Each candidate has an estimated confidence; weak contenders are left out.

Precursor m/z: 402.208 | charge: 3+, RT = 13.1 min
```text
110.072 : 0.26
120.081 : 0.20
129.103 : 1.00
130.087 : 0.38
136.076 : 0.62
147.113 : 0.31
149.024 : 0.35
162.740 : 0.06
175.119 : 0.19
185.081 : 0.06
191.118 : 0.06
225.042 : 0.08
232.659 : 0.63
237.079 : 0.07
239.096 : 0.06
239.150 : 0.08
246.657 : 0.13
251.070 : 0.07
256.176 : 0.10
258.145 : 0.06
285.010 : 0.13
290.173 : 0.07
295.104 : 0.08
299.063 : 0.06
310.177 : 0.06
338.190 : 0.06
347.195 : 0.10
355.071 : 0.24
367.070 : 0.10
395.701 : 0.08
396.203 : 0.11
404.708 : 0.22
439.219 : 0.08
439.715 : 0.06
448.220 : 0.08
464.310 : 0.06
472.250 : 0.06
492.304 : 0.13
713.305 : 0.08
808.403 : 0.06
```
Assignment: VRVHSNDSYK (confidence 99%)
Mods: none
Matched intensity: 62%
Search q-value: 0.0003
Source protein: WD repeat-containing protein 89 (WDR89, Q96FK6)
Protein positions: 373-382
Neutral mass: 1203.602 Da
Stretches of unproven order: V1-R2, V3-H4
Fragment ions: 110.072 (Imm-H); 129.103 (y1-H2O); 130.087 (y1-NH3); 136.076 (Imm-Y); 147.113 (y1); 239.150 (b2-NH3); 246.657 (b4 2+); 256.176 (b2); 290.173 (b5 2+); 310.177 (y2); 338.190 (b6-H2O 2+); 347.195 (b6 2+); 395.701 (b7-H2O 2+); 396.203 (prec-H2O 3+); 404.708 (b7 2+); 439.219 (b8-H2O 2+); 439.715 (b8-NH3 2+); 448.220 (b8 2+); 464.310 (a4); 492.304 (b4); 713.305 (y6); 808.403 (b7)

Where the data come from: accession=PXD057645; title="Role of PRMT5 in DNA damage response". Species of origin: Homo sapiens. Digestion of the proteins employed trypsin. Recorded with HCD fragmentation (instrument: Orbitrap Exploris 240).